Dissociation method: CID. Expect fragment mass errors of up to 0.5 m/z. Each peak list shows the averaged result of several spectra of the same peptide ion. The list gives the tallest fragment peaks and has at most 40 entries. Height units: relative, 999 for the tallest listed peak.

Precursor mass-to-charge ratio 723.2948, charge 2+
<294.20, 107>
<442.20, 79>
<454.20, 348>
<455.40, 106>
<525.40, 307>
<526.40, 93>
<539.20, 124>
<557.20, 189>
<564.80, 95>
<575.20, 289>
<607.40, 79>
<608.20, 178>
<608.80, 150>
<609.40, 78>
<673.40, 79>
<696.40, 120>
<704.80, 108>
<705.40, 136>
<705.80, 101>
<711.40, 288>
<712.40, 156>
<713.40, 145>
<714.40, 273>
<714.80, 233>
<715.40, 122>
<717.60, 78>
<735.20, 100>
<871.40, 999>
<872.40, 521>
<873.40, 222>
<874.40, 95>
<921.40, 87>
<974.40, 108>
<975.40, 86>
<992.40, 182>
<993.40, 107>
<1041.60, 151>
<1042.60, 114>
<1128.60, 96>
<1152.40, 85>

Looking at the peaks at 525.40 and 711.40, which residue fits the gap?
The residue matching the gap of 186.00 is tryptophan (W), residue mass 186.08.

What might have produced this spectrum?
DDSSGIC(cam)WAC(cam)FK
Reliability: almost certain, 99%
Alternative assignments: none

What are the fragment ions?
y2 (294.20) | y3 (454.20) | y4 (525.40) | y5 (711.40) | y6 (871.40) | y8 (1041.60) | y9 (1128.60) | y9^2 (564.80) | y10^2 (608.20) | b6 (575.20) | b7 (735.20) | b8 (921.40) | b9 (992.40) | b10 (1152.40) | b6-H2O (557.20) | b9-H2O (974.40) | p-H2O^2 (714.40) | y3 isotope (455.40) | y4 isotope (526.40) | y5 isotope (712.40) | y6 isotope (872.40) | b9 isotope (993.40) | y8 isotope (1042.60)

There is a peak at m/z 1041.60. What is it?
m/z 1041.60: y8, the last 8 residues (GICWACFK), charge 1+.

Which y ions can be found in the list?
y2, y3, y4, y5, y6, y8, y9 and y10.

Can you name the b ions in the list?
b6, b7, b8, b9 and b10.